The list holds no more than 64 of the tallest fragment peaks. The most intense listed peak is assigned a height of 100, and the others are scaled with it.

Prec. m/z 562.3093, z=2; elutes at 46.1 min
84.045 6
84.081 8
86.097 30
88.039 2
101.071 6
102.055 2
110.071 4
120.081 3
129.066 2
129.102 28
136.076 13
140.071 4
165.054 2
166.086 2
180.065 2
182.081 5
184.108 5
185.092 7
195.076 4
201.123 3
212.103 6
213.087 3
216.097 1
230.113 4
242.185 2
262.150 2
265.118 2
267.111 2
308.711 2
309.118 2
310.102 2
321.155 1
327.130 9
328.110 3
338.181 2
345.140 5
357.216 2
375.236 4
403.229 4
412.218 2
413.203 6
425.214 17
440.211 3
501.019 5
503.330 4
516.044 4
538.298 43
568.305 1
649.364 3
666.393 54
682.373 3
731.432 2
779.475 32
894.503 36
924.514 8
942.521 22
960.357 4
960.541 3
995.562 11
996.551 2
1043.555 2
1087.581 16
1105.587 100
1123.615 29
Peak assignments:
mz,ion
182.08,y1 +Y
338.18,y2 +R
425.21,y3 +S
538.30,y4 +L
666.39,y5 +K
779.48,y6 +I
894.50,y7 +D
230.11,b2 +QT
345.14,b3 +D
321.16,y2-NH3
649.36,y5-NH3
212.10,b2-H2O
213.09,b2-NH3
327.13,b3-H2O
328.11,b3-NH3
440.21,b4-H2O
568.31,b5-H2O
682.37,b6-NH3
101.07,a1
1123.62,prec
201.12,internal-LS
242.19,internal-IK
84.05,Q-NH3 immonium
84.08,K-NH3 immonium
86.10,L/I immonium
88.04,D immonium
136.08,Y immonium
Top hit: QTDIKLSRY (99%)
Formula: C49H82N14O16; Calculated monoisotopic mass: 1122.6033 Da; Share of listed intensity explained: 54%; Source protein: Bridge-like lipid transfer protein family member 1 (BLTP1, Q2LD37); Measured neutral mass: 1122.604 Da

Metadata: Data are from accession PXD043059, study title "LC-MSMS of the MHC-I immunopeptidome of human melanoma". Species of origin: Homo sapiens. Recorded for this sample: extract: MHC class I immunoprecipitated peptides. Enzyme: none (no digestion step). Measured on orbitrap.